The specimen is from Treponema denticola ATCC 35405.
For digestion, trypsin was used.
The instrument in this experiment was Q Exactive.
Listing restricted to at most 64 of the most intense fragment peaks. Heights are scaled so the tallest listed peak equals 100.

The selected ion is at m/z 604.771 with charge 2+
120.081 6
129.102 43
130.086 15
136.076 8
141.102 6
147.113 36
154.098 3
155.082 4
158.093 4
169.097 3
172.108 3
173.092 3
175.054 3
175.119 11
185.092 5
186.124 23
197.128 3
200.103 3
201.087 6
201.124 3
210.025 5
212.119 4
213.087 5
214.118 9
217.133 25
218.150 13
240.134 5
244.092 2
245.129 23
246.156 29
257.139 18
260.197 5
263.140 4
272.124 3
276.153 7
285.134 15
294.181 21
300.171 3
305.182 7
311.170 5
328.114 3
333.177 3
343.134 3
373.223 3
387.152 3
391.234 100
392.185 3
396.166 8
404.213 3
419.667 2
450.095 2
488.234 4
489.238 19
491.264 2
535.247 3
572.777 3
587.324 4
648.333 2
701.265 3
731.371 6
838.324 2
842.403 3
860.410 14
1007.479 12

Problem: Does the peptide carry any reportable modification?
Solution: Yes: oxidation on M4.

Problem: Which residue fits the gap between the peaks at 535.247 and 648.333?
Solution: The separation is 113.086, consistent with leucine or isoleucine (L/I) at residue mass 113.084.

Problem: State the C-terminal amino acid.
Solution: Arginine [R].

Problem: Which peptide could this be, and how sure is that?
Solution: HFEM(+15.99)ISSDAR (confidence 0.99)

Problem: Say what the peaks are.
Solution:
| m/z | ion |
|---|---|
| 246.16 | y2 |
| 257.14 | a2 |
| 285.13 | b2 |
| 860.41 | y8-CH4SO |
| 1007.48 | y9-CH4SO |
| 175.12 | y1 |
| 396.17 | b3-H2O |
| 731.37 | y7-CH4SO |
| 120.08 | imm F |
| 158.09 | y1-NH3 |
| 535.25 | y5 |
| 572.78 | prec-CH4SO^2 |
| 648.33 | y6 |

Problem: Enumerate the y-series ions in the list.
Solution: y1, y2, y5 and y6.

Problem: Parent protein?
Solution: TPR domain protein (TDE_2297, Q73KC1), residues 215 to 224.